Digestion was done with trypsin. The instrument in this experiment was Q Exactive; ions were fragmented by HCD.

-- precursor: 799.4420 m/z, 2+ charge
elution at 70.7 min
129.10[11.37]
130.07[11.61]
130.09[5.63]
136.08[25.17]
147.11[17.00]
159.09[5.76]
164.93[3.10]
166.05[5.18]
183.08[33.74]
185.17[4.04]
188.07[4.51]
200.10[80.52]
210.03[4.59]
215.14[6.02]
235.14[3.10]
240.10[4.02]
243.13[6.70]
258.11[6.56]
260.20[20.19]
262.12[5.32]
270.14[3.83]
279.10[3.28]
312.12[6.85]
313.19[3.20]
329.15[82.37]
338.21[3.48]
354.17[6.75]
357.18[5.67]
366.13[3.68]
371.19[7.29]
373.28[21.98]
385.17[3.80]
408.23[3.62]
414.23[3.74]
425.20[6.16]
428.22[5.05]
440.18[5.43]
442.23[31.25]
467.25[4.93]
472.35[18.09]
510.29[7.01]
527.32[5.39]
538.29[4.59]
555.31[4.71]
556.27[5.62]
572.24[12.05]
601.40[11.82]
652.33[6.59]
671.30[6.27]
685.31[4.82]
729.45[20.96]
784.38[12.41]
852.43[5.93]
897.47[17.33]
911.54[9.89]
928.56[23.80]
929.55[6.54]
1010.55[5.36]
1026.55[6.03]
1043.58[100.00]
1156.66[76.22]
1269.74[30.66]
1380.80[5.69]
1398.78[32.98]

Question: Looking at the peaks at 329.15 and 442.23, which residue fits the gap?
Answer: Subtraction gives 113.08, which matches the residue mass of leucine or isoleucine (L/I) (113.08).

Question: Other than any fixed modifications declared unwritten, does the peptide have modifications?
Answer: No.

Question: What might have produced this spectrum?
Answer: {"AQELLDQAQEVLLK": "very high"}

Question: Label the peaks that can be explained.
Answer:
129.10  y(1)-H2O
130.09  y(1)-NH3
147.11  y(1)
183.08  b(2)-NH3
200.10  b(2)
215.14  EL-CO internal
240.10  QE-H2O internal
243.13  EL internal
258.11  QE internal
260.20  y(2)
312.12  b(3)-NH3
329.15  b(3)
357.18  LDQ internal
371.19  QEL internal
373.28  y(3)
414.23  a(4)
425.20  b(4)-NH3
428.22  LDQA internal
442.23  b(4)
472.35  y(4)
527.32  a(5)
538.29  b(5)-NH3
555.31  b(5)
601.40  y(5)
652.33  b(6)-H2O
729.45  y(6)
928.56  y(8)
1026.55  y(9)-NH3
1043.58  y(9)
1156.66  y(10)
1269.74  y(11)
1380.80  y(12)-H2O
1398.78  y(12)

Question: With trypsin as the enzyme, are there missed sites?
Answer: There are none.